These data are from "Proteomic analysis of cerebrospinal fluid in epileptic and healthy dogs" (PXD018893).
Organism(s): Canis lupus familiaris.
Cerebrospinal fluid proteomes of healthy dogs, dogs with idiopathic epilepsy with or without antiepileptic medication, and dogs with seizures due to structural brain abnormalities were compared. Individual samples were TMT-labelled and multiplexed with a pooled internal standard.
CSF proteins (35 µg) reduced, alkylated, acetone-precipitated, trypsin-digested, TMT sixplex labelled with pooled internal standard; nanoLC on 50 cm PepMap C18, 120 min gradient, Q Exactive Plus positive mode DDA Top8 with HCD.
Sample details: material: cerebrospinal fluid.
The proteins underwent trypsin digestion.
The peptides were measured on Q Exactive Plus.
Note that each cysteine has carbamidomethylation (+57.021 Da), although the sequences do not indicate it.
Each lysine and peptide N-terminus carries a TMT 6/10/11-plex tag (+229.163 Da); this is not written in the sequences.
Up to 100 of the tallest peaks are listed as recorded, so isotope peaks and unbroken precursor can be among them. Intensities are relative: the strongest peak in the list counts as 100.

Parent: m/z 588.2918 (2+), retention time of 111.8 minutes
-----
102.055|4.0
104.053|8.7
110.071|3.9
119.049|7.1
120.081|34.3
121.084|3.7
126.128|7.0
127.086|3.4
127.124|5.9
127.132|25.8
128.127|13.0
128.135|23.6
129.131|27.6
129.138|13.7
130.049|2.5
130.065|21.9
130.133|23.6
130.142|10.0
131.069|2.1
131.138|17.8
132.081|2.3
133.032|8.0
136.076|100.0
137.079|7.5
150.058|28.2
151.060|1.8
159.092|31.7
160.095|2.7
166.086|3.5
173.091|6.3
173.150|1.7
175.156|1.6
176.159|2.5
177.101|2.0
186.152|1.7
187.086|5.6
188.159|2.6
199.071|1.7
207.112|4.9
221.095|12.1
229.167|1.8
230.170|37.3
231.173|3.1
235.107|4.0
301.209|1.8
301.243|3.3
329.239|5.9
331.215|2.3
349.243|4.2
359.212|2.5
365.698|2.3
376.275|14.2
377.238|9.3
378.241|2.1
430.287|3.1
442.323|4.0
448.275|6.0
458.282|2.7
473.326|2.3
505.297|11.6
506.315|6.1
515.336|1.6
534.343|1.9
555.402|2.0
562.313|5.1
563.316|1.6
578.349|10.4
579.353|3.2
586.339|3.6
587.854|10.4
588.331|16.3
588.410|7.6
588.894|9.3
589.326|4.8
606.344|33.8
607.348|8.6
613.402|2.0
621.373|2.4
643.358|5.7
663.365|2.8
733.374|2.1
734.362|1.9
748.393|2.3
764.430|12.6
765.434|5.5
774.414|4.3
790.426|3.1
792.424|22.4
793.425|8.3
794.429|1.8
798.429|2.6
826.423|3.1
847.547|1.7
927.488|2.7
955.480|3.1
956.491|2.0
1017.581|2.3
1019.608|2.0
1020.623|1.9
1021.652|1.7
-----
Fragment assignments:
136.076,Y immonium
230.170,whole tag
120.081,F immonium
606.344,b4
159.092,W immonium
150.058,y1
129.131,reporter
127.132,reporter
130.133,reporter
128.135,reporter
792.424,b5
131.138,reporter
129.138,reporter
128.127,reporter
764.430,a5
221.095,y2
505.297,b3
578.349,a4
130.142,reporter
377.238,b1
104.053,M immonium
607.348,b4 iso1
793.425,b5 iso1
137.079,Y immonium iso1
126.128,reporter
448.275,b2
127.124,reporter
765.434,a5 iso1
207.112,int YA-CO
774.414,b5-H2O
349.243,a1
235.107,int YA
121.084,F immonium iso1
579.353,a4 iso1
955.480,b6
231.173,whole tag iso1
927.488,a6
160.095,W immonium iso1
378.241,b1 iso1
956.491,b6 iso1
794.429,b5 iso2
151.060,y1 iso1
Peptide: FAGTWYAM
P(correct): 99%
PTMs: only the fixed ones | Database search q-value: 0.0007 | Neutral mass: 1174.569 Da | Stretches of unproven order: none